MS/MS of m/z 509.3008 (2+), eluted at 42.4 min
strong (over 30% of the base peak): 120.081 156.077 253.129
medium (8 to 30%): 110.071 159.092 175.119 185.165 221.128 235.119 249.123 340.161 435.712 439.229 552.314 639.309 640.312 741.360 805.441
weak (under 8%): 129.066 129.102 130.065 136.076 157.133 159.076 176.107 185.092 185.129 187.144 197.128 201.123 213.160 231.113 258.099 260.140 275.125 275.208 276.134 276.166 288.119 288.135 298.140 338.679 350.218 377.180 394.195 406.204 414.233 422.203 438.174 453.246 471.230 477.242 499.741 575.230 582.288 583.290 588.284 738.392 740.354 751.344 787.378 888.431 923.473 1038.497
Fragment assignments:
175.12 → y1
185.17 → a2
213.16 → b2
805.44 → y7
Interpretation: VISTETIVR
Certainty: 0.80

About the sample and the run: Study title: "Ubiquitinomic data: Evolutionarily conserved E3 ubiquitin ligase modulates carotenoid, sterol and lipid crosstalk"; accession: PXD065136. The sample comes from Phaffia rhodozyma. The study asks how the E3 ubiquitin ligase PTR1 regulates carotenoid, sterol and lipid metabolism in the astaxanthin-producing yeast Xanthophyllomyces dendrorhous. Ubiquitinated peptides from wild-type strain CBS 6938 cells were compared with those from a PTR1-disrupted mutant. Sample conditions: strain: CBS 6938; material: cells; time: 12 h culture; extract: K-ε-GG ubiquitin remnant peptide enrichment. Enzymatic digestion was performed using trypsin. MS instrument: Q Exactive HF-X | fragmentation: HCD.